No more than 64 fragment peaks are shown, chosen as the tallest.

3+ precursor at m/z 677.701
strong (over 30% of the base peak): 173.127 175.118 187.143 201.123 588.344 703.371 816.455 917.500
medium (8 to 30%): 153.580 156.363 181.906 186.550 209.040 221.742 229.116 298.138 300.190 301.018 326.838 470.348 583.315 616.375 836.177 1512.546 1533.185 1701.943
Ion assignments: 175.118 (y(1)+), 588.344 (y(6)+), 703.371 (y(7)+), 816.455 (y(8)+), 917.500 (y(9)+), 201.123 (b(2)+), 300.190 (b(3)+), 173.127 (a(2)+), 229.116 (VE internal)
Top candidate: SLVETAVDSIVTIDGSGVIR (strong, 90%)
PTMs: none; Theoretical neutral mass: 2030.0895 Da; Backbone bonds with an ion: 7 of 19; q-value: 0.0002; Taxon: Nitrospira moscoviensis

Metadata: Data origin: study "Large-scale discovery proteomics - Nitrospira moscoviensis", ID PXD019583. Species: Nitrospira moscoviensis. Recorded for this sample: run type: fraction series; strain: M-1; genome: NZ_CP011801.1; material: cells; medium: NOB mineral salts medium with nitrite; setting: membrane bioreactor, steady state; extract: soluble protein fraction, high pH reversed-phase fractionated; fraction: high pH fraction 2. Cleaved with trypsin. Instrument for these spectra: Q Exactive.